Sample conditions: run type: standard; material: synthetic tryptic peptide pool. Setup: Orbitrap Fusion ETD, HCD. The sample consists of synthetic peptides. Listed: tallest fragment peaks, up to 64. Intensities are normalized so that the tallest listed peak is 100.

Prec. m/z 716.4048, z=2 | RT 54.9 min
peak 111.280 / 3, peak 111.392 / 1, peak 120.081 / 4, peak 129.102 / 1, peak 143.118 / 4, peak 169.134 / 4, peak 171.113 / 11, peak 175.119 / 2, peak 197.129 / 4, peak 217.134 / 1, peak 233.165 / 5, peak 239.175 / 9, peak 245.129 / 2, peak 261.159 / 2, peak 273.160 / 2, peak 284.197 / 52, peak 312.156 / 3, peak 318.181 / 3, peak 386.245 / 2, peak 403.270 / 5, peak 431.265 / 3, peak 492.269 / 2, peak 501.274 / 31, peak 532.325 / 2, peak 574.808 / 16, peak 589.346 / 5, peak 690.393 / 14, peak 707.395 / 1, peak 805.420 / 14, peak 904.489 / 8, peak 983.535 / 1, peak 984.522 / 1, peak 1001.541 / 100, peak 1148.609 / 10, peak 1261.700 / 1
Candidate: GLLFPVDTRGPFI
Chance of being right: 0.99
Mods: none
Chemical formula: C69H106N16O17
Calculated mass: 1430.7922 Da
Precursor mass error: +2.0 ppm
Backbone bonds with an ion: 7 of 12
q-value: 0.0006
Order taken from the database: G1-L2, R9-I13
Interpreted peaks:
y_9+ 1001.54
b_3+ 284.20
y_9++ 501.27
y_10++ 574.81
y_6+ 690.39
y_7+ 805.42
b_2+ 171.11
y_10+ 1148.61
y_8+ 904.49
a_4+ 403.27
y_5+ 589.35
a_2+ 143.12
internal PV-CO 169.13
imm. F 120.08
internal PV 197.13
b_4+ 431.27
internal PVD 312.16
y_2-H2O+ 261.16
internal FP 245.13
y_9-H2O++ 492.27
internal FP-CO 217.13
y_9-H2O+ 983.54
y_11+ 1261.70
y_9-NH3+ 984.52
precursor-H2O++ 707.40